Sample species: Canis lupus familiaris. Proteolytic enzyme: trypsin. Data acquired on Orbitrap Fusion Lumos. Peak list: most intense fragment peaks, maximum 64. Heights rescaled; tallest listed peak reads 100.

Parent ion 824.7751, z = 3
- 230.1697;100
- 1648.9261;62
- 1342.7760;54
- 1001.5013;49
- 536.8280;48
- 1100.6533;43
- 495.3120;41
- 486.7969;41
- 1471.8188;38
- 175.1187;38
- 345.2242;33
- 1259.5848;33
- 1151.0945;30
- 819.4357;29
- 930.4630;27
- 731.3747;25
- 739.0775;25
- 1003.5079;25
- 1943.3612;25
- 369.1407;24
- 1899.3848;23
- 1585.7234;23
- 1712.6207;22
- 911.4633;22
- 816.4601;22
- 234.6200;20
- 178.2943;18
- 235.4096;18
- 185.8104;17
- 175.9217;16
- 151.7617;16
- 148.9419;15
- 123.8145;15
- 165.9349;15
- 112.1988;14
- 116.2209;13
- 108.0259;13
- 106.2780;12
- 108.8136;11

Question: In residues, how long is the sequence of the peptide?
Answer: The peptide is 17 residues long.

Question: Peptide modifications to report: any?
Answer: Reportable modification: yes; a TMT 6/10/11-plex tag on the N-terminus and a TMT 6/10/11-plex tag on K2.

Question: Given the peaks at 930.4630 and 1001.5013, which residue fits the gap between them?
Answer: Gap: 71.0383 | Match: alanine (A) | Residue mass: 71.0371

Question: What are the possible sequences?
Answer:
  (+229.16)-QK(+229.16)EQQLEEAAQEQEVAR (99%)

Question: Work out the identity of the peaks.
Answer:
m/z 175.1187: y1+
m/z 230.1697: cleaved tag
m/z 345.2242: y3+
m/z 486.7969: b4++
m/z 731.3747: y6+
m/z 930.4630: y8+
m/z 1001.5013: y9+
m/z 1100.6533: b5+
m/z 1259.5848: y11+
m/z 1342.7760: b7+
m/z 1471.8188: b8+

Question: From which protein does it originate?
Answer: Nuclear mitotic apparatus protein 1 (NUMA1, A0A8I3N6X9), residues 561 to 577.

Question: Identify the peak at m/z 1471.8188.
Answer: m/z 1471.8188, ion b8+, the first 8 residues (QKEQQLEE), charge 1+.

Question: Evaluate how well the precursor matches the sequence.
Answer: Since the calculated m/z is 824.7747, the error works out to +0.5 ppm.

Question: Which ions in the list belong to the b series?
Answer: b4, b5, b7 and b8.